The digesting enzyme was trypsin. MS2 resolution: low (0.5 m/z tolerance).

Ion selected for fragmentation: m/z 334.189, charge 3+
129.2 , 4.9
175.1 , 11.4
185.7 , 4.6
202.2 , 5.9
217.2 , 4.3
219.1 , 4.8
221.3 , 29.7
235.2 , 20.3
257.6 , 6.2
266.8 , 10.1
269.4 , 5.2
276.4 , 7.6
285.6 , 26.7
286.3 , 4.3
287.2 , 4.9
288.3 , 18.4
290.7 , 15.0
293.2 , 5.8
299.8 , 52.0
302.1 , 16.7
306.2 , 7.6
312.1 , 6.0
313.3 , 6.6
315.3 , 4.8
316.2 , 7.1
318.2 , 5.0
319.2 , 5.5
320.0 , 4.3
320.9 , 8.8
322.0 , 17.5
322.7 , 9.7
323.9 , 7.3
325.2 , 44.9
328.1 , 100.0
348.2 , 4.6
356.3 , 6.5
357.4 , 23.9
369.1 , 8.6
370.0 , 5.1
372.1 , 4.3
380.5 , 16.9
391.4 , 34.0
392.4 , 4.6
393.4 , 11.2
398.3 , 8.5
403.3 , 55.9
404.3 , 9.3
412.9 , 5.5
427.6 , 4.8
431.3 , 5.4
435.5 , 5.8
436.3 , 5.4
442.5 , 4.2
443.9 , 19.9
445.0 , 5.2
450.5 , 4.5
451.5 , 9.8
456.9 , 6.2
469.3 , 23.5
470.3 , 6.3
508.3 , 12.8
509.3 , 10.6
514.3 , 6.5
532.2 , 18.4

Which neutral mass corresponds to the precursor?
Neutral mass = 3 × (m/z − 1.00728) = 999.545 Da.

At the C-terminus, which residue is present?
It is arginine (R).

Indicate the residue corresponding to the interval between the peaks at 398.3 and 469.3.
The gap equals 71.0 and corresponds to alanine (A), which has a residue mass of 71.0.

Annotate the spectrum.
175.1 = y1, 288.3 = y2, 403.3 = y3, 532.2 = y4, 266.8 = y4(2+), 302.1 = y5(2+), 398.3 = b4, 469.3 = b5, 235.2 = b5(2+), 299.8 = b6(2+), 357.4 = b7(2+) or y7-18(2+), 404.3 = y3+i, 470.3 = b5+i

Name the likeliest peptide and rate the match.
LRGAAEDLR 0.99

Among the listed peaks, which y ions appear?
y1, y2, y3, y4 and y5.

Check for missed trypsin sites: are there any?
1 (after R2).